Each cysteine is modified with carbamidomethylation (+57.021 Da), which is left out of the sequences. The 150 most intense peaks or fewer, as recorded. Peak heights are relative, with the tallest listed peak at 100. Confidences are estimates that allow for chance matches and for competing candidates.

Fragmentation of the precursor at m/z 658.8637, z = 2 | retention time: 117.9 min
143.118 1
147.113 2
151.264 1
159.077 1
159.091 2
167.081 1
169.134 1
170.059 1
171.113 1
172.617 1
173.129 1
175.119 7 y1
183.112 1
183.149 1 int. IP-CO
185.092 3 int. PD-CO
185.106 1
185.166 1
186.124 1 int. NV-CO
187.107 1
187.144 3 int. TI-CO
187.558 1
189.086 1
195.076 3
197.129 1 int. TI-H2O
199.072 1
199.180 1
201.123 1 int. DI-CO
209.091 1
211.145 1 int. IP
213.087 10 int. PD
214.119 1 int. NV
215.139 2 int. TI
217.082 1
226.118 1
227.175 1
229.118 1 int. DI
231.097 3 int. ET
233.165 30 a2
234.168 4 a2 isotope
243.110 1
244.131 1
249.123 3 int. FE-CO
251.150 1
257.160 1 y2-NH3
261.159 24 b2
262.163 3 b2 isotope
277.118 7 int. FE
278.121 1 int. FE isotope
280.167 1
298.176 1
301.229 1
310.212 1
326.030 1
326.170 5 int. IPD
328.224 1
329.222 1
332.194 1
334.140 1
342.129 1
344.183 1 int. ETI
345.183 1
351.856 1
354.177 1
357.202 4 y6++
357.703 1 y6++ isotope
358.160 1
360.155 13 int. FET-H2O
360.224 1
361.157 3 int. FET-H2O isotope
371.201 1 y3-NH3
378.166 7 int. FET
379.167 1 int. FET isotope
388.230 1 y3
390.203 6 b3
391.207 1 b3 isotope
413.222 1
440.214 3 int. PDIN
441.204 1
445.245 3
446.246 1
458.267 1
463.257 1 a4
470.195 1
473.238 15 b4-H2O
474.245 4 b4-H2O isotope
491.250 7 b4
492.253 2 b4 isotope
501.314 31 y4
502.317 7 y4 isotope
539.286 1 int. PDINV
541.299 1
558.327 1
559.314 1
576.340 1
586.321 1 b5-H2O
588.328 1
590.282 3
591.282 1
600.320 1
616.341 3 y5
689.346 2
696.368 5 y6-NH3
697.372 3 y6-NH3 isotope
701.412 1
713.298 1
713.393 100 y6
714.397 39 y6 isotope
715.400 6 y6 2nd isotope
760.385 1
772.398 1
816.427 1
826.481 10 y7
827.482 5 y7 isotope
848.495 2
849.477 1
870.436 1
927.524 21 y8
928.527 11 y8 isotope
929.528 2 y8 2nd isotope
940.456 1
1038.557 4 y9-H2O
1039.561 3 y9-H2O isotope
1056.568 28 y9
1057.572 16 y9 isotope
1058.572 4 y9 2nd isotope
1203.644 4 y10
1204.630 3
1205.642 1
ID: IFETIPDINVR
Conf.: very high, 99%
Modified residues: none
Formula: C60H97N15O18
Monoisotopic mass: 1315.7136 Da
Intensity explained: 88%
Protein: Aspartokinase (lysC, Q6MRF3)

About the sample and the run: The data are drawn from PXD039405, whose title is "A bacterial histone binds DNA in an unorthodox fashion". The sample: organism: Bdellovibrio bacteriovorus; material: cells; extract: whole cell extract; method: Q Exactive, HCD, 120 min gradient. Proteins were subjected to digestion with trypsin. Peptides were fragmented with HCD.